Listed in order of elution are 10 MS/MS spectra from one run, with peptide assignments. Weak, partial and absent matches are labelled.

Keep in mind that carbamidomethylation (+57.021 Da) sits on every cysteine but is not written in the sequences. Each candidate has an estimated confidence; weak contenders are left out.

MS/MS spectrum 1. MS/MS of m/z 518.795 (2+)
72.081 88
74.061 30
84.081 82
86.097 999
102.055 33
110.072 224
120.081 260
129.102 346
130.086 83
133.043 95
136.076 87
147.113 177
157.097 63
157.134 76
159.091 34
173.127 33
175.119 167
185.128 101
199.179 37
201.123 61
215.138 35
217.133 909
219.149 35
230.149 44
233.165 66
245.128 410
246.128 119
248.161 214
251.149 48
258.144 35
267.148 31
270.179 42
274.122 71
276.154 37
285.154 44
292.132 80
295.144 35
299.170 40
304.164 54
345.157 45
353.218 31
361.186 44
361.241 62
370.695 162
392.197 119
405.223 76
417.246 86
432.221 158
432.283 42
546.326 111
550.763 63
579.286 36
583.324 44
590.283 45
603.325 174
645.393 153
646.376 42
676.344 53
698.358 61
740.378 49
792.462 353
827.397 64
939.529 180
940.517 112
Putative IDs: {"PFFVNAITK": "99%"}
Fragment ions: 147.113 y1 | 248.161 y2 | 361.241 y3 | 432.283 y4 | 546.326 y5 | 645.393 y6 | 792.462 y7 | 939.529 y8 | 245.128 b2 | 392.197 b3 | 676.344 b6 | 129.102 y1-H2O | 130.086 y1-NH3 | 230.149 y2-H2O | 217.133 a2 | 157.134 AI-CO internal | 185.128 AI internal | 215.138 IT internal | 267.148 FF-CO internal | 285.154 VNA internal | 295.144 FF internal | 299.170 NAI internal | 361.186 FVN internal | 432.221 FVNA internal | 72.081 imm(V) | 74.061 imm(T) | 84.081 imm(K-NH3) | 86.097 imm(L/I) | 120.081 imm(F)

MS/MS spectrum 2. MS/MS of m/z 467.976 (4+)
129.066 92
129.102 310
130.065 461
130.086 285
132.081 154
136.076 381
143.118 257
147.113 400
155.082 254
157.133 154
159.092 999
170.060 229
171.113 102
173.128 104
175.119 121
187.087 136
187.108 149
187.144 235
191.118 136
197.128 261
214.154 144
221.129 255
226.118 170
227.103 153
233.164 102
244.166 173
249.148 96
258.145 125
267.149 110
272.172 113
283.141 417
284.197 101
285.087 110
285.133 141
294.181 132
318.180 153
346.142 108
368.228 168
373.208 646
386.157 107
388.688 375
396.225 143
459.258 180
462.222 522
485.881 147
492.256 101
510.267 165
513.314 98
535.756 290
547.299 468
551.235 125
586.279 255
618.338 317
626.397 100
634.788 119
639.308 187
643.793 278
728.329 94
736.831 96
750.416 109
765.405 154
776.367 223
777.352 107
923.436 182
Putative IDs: {"GPQIWDTFFHEHPEK via the M+1 peak": "99%"}
Fragment ions: 147.113 y1 | 373.208 y3 | 187.108 y3²⁺ | 510.267 y4 | 639.308 y5 | 776.367 y6 | 388.688 y6²⁺ | 923.436 y7 | 462.222 y7²⁺ | 535.756 y8²⁺ | 586.279 y9²⁺ | 643.793 y10²⁺ | 736.831 y11²⁺ | 155.082 b2 | 283.141 b3 | 396.225 b4 | 129.102 y1-H2O | 130.086 y1-NH3 | 258.145 y2-H2O | 492.256 y4-H2O | 634.788 y10-H2O²⁺ | 368.228 a4 | 226.118 PQ internal | 227.103 PE internal | 285.133 FH internal | 551.235 FHEH internal | 159.092 imm(W)

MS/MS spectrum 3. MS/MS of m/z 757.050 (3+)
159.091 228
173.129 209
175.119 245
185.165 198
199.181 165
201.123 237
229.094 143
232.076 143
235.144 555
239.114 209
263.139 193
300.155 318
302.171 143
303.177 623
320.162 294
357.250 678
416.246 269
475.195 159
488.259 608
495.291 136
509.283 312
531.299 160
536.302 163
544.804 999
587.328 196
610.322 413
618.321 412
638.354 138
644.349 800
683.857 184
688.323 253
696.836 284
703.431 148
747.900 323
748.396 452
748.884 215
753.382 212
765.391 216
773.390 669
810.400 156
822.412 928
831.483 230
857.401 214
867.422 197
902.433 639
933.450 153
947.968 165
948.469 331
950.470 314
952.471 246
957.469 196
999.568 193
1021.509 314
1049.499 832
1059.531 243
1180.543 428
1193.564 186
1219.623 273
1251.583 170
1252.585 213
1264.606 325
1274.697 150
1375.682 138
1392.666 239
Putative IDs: {"KPNLHLQWAMFEEGVGNAAR via the M+1 peak": "99%"}
Fragment ions: 175.119 y1 | 488.259 y5 | 587.328 y6 | 644.349 y7 | 773.390 y8 | 902.433 y9 | 1049.499 y10 | 1180.543 y11 | 1251.583 y12 | 703.431 b6 | 831.483 b7 | 416.246 b7²⁺ | 509.283 b8²⁺ | 544.804 b9²⁺ | 610.322 b10²⁺ | 683.857 b11²⁺ | 159.091 imm(W) | 1252.585 y12 isotope

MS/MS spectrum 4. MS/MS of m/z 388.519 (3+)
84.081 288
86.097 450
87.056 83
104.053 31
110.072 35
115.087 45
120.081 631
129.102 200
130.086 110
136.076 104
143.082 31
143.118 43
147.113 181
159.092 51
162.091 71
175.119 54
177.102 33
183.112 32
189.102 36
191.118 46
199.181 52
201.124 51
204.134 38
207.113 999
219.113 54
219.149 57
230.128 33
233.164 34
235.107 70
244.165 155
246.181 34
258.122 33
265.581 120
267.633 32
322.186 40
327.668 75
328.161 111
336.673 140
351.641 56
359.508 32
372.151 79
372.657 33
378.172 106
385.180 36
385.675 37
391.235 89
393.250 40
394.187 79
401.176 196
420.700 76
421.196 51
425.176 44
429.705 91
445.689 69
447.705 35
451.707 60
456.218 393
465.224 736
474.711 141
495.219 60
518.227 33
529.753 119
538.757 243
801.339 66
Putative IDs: {"SFAADAGLFVK with a calcium ion in place of two protons (+37.947 Da); the site is not settled": "90%"}
Fragment ions: 147.113 y1 | 246.181 y2 | 393.250 y3 | 394.187 y7²⁺ | 429.705 y8²⁺ | 465.224 y9²⁺ | 538.757 y10²⁺ | 359.508 y10³⁺ | 235.107 b2 | 129.102 y1-H2O | 130.086 y1-NH3 | 385.180 y7-H2O²⁺ | 385.675 y7-NH3²⁺ | 420.700 y8-H2O²⁺ | 421.196 y8-NH3²⁺ | 456.218 y9-H2O²⁺ | 529.753 y10-H2O²⁺ | 207.113 a2 | 115.087 AA-CO internal | 143.082 AA internal | 191.118 FA-CO internal | 219.113 FA internal | 84.081 imm(K-NH3) | 86.097 imm(L/I) | 120.081 imm(F)

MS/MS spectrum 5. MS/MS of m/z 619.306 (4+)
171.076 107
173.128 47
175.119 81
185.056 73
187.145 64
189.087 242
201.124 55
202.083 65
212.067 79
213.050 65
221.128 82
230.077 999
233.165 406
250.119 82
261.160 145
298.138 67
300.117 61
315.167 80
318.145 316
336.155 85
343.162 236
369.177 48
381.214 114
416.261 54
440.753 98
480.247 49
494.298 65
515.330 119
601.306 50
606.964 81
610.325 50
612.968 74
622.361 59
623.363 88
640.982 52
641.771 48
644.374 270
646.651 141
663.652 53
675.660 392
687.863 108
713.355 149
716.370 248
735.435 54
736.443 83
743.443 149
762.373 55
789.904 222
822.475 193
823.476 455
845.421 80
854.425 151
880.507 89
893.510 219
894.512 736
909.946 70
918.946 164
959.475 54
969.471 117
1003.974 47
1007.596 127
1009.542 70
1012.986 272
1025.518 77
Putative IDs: {"STFLSTEEFGHDLEHVEVLQR via the M+1 peak": "99%"}
Fragment ions: 175.119 y1 | 416.261 y3 | 515.330 y4 | 644.374 y5 | 743.443 y6 | 880.507 y7 | 440.753 y7²⁺ | 1009.542 y8 | 687.863 y11²⁺ | 716.370 y12²⁺ | 789.904 y13²⁺ | 854.425 y14²⁺ | 918.946 y15²⁺ | 612.968 y15³⁺ | 969.471 y16²⁺ | 646.651 y16³⁺ | 1012.986 y17²⁺ | 675.660 y17³⁺ | 713.355 y18³⁺ | 762.373 y19³⁺ | 189.087 b2 | 336.155 b3 | 610.325 y10-H2O²⁺ | 845.421 y14-H2O²⁺ | 909.946 y15-H2O²⁺ | 1003.974 y17-H2O²⁺ | 171.076 b2-H2O | 318.145 b3-H2O | 173.128 LS-CO internal | 201.124 LS internal | 233.165 FL-CO internal | 261.160 FL internal

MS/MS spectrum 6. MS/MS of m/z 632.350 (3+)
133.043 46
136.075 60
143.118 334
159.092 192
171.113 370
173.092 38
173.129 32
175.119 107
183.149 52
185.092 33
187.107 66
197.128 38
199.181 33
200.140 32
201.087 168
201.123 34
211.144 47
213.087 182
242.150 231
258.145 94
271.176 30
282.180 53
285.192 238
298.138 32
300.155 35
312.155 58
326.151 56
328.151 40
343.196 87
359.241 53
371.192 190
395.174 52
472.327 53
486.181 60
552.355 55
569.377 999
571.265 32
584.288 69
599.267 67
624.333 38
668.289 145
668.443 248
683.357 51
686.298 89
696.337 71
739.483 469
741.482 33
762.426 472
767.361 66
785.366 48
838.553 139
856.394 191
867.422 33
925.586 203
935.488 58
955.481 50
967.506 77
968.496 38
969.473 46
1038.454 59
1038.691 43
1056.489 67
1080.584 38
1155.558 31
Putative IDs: {"AVAEPPMCLSVAVPLAIR via the M+1 peak": "99%"}
Fragment ions: 175.119 y1 | 359.241 y3 | 472.327 y4 | 569.377 y5 | 285.192 y5²⁺ | 668.443 y6 | 739.483 y7 | 838.553 y8 | 925.586 y9 | 762.426 y14²⁺ | 171.113 b2 | 242.150 b3 | 371.192 b4 | 696.337 b7 | 1056.489 b10 | 1155.558 b11 | 271.176 y2-NH3 | 552.355 y5-NH3 | 143.118 a2 | 343.196 a4 | 173.092 AE-CO internal | 173.129 LS-CO internal | 183.149 PL-CO internal | 187.107 SV internal | 197.128 VP internal | 201.087 AE internal | 201.123 LS internal | 211.144 PL internal | 258.145 SVA internal | 282.180 PLA internal | 298.138 AEP internal | 300.155 VAE internal | 326.151 PPM internal | 486.181 PPMC internal | 599.267 PPMCL internal | 686.298 PPMCLS internal | 133.043 imm(C(cam))

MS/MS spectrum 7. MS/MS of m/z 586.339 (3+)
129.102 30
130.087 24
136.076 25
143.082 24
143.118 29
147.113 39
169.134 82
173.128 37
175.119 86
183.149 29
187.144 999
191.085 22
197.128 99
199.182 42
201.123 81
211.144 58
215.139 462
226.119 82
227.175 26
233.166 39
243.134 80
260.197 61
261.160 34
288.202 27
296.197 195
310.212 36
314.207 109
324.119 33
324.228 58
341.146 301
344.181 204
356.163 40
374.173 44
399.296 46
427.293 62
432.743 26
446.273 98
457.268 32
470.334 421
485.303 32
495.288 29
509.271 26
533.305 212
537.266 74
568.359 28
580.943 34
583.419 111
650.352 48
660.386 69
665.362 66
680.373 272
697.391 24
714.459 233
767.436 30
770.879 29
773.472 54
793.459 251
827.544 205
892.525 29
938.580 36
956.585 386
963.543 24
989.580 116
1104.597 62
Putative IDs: {"ISIIPQDPVLFSGTLR via the M+1 peak": "99%"}
Fragment ions: 175.119 y1 | 288.202 y2 | 446.273 y4 | 533.305 y5 | 680.373 y6 | 793.459 y7 | 892.525 y8 | 989.580 y9 | 495.288 y9²⁺ | 1104.597 y10 | 665.362 y12²⁺ | 201.123 b2 | 314.207 b3 | 427.293 b4 | 767.436 b7 | 963.543 b9 | 296.197 b3-H2O | 173.128 a2 | 399.296 a4 | 310.212 PVL internal | 324.228 IIP internal | 341.146 PQD internal | 537.266 PQDPV internal | 650.352 PQDPVL internal

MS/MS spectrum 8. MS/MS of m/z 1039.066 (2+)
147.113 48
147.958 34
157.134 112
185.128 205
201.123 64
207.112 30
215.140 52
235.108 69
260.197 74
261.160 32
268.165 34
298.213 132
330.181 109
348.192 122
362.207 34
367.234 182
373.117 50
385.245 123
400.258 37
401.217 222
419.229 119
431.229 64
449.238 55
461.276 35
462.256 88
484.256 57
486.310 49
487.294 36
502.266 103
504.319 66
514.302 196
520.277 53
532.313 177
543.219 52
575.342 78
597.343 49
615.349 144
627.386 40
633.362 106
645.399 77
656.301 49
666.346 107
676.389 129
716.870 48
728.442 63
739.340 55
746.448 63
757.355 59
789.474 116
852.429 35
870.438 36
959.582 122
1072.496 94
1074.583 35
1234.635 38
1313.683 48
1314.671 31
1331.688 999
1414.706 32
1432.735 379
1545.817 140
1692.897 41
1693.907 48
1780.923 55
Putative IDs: none found

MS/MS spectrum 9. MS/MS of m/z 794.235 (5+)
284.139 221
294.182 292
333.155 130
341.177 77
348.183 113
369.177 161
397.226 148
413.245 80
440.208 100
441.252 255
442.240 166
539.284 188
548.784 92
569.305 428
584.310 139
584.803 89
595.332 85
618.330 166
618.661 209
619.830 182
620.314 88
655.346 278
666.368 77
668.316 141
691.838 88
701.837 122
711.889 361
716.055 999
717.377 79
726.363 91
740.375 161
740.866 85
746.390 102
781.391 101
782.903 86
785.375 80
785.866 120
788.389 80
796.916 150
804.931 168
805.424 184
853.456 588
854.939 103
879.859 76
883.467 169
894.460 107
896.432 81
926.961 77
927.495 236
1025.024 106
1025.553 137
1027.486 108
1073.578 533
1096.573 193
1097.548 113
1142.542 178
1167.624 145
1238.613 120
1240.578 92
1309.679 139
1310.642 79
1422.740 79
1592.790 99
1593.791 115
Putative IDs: {"ILPDGVAVELDATKWPIPPVFPWLAAAGGVHESELLR via the M+3 peak": "90%"}
Fragment ions: 746.390 y6 | 883.467 y7 | 442.240 y7²⁺ | 1096.573 y10 | 548.784 y10²⁺ | 1167.624 y11 | 584.310 y11²⁺ | 619.830 y12²⁺ | 1309.679 y13 | 655.346 y13²⁺ | 569.305 y16³⁺ | 618.330 y17³⁺ | 1073.578 y20²⁺ | 716.055 y20³⁺ | 711.889 b14²⁺ | 804.931 b15²⁺ | 853.456 b16²⁺ | 284.139 WP internal | 294.182 PPV internal | 369.177 PDGV internal | 397.226 WPI internal | 441.252 PPVF internal | 539.284 PDGVAV internal | 618.661 y17³⁺ isotope

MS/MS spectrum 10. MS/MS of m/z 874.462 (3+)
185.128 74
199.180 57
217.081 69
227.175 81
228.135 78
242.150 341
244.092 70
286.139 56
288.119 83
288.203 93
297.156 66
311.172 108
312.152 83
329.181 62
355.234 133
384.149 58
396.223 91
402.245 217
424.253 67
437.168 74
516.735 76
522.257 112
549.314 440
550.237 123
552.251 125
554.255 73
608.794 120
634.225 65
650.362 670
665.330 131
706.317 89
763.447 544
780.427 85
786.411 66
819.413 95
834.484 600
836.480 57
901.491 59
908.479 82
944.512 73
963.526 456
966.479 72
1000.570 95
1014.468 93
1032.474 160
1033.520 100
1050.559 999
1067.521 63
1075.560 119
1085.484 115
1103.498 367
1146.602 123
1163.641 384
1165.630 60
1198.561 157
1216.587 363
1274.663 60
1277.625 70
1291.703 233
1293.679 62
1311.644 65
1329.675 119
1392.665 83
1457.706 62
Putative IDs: {"YTDGLGPNDVALLQLSEALTFNIR via the M+1 peak": "99%"}
Fragment ions: 288.203 y2 | 402.245 y3 | 549.314 y4 | 650.362 y5 | 763.447 y6 | 834.484 y7 | 963.526 y8 | 1050.559 y9 | 1163.641 y10 | 1291.703 y11 | 437.168 b4 | 1103.498 b11 | 1216.587 b12 | 1329.675 b13 | 1274.663 y11-NH3 | 1085.484 b11-H2O | 185.128 AL internal | 199.180 LL-CO internal | 217.081 TD internal | 227.175 LL internal | 228.135 NI internal | 242.150 LQ internal | 286.139 DGL internal | 288.119 SEA internal | 311.172 QLS-H2O internal | 329.181 QLS internal | 355.234 LLQ internal | 384.149 GPND internal

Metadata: Taxon: Psylliodes chrysocephalus. Sample details: material: whole body, adult females (pool of 4). The digest was prepared with trypsin. Fragment spectra were generated by HCD and measured on Q Exactive.